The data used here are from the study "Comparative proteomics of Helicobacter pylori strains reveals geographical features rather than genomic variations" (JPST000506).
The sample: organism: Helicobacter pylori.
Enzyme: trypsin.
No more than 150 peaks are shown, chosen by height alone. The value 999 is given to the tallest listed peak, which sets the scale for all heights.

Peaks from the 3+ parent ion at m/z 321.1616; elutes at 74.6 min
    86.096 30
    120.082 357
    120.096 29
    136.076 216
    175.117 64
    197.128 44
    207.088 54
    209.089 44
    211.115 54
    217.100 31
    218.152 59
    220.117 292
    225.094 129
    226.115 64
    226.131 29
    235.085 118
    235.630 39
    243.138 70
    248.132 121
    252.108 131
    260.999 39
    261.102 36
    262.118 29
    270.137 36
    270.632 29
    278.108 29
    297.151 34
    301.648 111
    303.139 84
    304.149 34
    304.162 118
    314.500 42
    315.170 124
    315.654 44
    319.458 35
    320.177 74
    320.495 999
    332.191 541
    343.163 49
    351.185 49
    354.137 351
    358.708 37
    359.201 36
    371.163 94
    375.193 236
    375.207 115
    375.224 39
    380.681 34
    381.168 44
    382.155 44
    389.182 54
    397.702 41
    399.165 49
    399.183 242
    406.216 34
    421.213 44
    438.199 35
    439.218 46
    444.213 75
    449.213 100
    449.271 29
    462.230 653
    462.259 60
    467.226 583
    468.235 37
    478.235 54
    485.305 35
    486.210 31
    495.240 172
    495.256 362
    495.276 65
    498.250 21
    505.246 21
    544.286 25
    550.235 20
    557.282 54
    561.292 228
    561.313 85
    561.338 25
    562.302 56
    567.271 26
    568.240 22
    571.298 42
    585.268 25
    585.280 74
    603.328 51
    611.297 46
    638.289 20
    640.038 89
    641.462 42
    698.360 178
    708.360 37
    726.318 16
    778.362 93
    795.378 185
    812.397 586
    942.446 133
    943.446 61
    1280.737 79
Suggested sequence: SHEIYNKA, 0.95
Modified residues: none
Molecular formula: C42H64N12O14
Monoisotopic mass: 960.4665 Da
Mass error: -3.7 ppm
Bond coverage: 5 of 7
Residues the ladder does not order: S1-H2, K7-A8
Matched peaks:
- Imm-L/I, 86.096
- Imm-Y, 136.076
- b2-H2O+, 207.088
- y2+, 218.152
- b2+, 225.094
- y4++, 248.132
- y3-NH3+, 315.170
- y3+, 332.191
- b3+, 354.137
- b4-H2O+, 449.213
- b4+, 467.226
- y4-NH3+, 478.235
- y4+, 495.256
- b6-H2O+, 726.318